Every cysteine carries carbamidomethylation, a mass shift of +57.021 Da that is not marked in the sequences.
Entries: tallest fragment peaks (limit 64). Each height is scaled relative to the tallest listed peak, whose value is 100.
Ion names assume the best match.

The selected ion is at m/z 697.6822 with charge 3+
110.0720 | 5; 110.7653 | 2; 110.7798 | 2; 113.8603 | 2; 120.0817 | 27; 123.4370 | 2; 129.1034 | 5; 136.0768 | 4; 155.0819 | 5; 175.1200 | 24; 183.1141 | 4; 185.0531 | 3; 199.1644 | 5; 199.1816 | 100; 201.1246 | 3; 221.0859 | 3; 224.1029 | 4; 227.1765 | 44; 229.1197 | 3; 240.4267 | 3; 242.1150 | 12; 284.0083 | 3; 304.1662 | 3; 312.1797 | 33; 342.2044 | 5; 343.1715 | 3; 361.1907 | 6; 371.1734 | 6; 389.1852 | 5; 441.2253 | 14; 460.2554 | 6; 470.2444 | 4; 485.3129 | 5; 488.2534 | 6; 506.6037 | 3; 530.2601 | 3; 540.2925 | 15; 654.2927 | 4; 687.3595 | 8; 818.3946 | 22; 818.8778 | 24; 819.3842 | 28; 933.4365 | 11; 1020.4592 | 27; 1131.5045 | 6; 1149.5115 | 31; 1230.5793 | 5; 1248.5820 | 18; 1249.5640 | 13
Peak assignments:
mz,ion
110.0720,imm(H)
120.0817,imm(F)
155.0819,int. PG
175.1200,y1
199.1816,a2
201.1246,int. LD-CO
224.1029,int. PGS-H2O
227.1765,b2
229.1197,int. LD
242.1150,int. PGS
312.1797,y2
342.2044,int. LLD
389.1852,int. PGSF
441.2253,y3
488.2534,int. PGSFV
540.2925,y4
687.3595,y5
818.3946,y6
818.8778,y14(2+)
819.3842,y14(2+) 13C
933.4365,y7
1020.4592,y8
1131.5045,y9-H2O
1149.5115,y9
1230.5793,y10-H2O
1248.5820,y10
Sequence: LLLDPGSFVESDMFVEHR
Confidence in the match: 99%
Alternatives: nothing close
Modifications: none
Elemental formula: C94H143N23O29S
Calculated monoisotopic mass: 2090.0143 Da
Cleavages seen: 12 of 17
Organism: Homo sapiens
Precursor neutral mass: 2090.025 Da
Order taken from the database: L3-D4, P5-F8

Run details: Taxon: Homo sapiens. Frag. method: HCD.